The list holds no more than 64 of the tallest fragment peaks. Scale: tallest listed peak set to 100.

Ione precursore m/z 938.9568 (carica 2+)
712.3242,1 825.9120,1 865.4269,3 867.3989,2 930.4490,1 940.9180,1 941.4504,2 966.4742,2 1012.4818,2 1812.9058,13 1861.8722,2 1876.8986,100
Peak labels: y7 at 865.4269; y8 at 966.4742; b9 at 1012.4818; precursor-NH3++ at 930.4490
ID: AQM(+15.99)VHQSLTPYTEDLK - possible

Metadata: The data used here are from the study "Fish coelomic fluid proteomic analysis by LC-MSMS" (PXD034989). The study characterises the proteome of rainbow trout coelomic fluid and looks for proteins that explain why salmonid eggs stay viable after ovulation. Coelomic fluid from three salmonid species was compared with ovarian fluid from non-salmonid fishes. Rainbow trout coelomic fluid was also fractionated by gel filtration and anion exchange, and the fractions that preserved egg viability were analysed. Cleaved with trypsin. Spectra from timsTOF Pro.